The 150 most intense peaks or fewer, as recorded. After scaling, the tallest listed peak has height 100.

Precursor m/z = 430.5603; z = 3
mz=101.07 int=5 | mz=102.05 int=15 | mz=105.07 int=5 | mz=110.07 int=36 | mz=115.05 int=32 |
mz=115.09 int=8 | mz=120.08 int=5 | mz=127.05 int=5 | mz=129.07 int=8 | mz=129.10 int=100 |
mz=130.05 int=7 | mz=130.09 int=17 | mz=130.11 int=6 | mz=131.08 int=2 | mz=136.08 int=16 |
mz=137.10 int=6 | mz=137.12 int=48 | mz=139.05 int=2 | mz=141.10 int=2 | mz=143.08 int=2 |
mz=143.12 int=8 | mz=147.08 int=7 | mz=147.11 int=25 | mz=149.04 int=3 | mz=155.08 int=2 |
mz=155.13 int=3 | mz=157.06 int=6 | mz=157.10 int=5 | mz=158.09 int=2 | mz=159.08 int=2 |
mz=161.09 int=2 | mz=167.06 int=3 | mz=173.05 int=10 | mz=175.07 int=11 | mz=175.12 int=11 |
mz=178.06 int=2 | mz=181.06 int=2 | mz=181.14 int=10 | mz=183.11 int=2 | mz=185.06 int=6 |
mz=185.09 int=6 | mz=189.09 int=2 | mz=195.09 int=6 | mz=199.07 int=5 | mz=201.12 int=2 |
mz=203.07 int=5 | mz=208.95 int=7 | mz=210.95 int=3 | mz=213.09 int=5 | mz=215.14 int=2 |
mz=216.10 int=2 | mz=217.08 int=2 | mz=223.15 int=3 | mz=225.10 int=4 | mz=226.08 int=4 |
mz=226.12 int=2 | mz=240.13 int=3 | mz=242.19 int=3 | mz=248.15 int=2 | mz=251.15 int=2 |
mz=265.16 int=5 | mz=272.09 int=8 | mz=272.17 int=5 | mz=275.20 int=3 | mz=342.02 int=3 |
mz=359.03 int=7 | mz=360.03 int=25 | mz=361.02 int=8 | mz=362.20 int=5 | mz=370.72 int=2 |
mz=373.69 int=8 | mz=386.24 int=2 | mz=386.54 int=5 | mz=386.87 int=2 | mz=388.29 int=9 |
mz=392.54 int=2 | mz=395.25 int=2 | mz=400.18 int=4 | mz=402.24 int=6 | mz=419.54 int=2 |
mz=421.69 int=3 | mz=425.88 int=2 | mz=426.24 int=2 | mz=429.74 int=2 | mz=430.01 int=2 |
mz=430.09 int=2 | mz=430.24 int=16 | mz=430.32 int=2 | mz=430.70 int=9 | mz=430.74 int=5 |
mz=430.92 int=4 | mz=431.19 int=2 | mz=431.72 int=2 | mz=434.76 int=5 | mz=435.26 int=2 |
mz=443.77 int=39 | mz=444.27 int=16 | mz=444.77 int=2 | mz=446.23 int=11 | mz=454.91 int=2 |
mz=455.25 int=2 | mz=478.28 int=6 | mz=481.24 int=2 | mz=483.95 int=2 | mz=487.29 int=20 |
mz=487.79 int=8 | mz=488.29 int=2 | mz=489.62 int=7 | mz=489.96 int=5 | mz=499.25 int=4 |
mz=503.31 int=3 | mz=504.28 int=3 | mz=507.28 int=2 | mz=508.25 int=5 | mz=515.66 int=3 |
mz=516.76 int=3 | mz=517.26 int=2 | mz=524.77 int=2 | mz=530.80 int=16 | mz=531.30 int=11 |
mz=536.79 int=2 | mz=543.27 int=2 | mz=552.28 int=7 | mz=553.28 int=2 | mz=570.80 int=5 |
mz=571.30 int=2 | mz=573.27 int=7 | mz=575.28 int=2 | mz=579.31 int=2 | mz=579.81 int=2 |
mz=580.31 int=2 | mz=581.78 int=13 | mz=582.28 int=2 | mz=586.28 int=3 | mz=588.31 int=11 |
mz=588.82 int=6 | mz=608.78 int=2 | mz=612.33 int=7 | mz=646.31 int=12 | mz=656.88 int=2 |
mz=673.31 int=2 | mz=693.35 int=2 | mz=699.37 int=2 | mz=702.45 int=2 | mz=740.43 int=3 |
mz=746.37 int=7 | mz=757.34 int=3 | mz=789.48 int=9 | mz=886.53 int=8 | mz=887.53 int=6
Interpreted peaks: 147.11 is y1 +K, 275.20 is y2 +K, 388.29 is y3 +I, 503.31 is y4 +D, 702.45 is y6 +AK, 789.48 is y7 +S, 395.25 is y7(2+), 886.53 is y8 +P, 443.77 is y8(2+), 487.29 is y9(2+) +S, 530.80 is y10(2+) +S, 588.31 is y11(2+) +N(deam), 392.54 is y11(3+), 115.05 is b2 +GG, 129.10 is y1-H2O, 130.09 is y1-NH3, 386.24 is y7-H2O(2+), 434.76 is y8-H2O(2+), 478.28 is y9-H2O(2+), 579.31 is y11-H2O(2+), 499.25 is internal-PSAKD, 612.33 is internal-PSAKDI, 130.11 is y1-H2O+i, 435.26 is y8-H2O(2+)+i, 444.27 is y8(2+)+i, 487.79 is y9(2+)+i, 488.29 is y9(2+)+2i, 531.30 is y10(2+)+i, 579.81 is y11-H2O(2+)+i, 580.31 is y11-H2O(2+)+2i, 588.82 is y11(2+)+i, 887.53 is y8+i
ID: GGN(deam)SSPSAKDIKK
Assignment confidence: 0.99
Chemical formula: C53H92N16O21
Error: -2.5 ppm
Share of listed intensity explained: 38%
Bonds covered: 10 of 12
Protein match: Large ribosomal subunit protein P2 (RPLP2, P05387)
Location: 13-25
Taxon: Homo sapiens
Measured neutral mass: 1288.659 Da

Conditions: Taxon: Homo sapiens. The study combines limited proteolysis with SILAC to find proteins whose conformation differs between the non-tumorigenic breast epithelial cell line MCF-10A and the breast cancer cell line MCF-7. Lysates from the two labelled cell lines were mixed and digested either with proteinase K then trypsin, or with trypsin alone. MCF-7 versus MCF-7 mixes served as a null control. Sample conditions: material: cell lysate; method: SILAC, Q Exactive; silac pair: MCF-10A vs MCF-7. Which fragmentation method? HCD.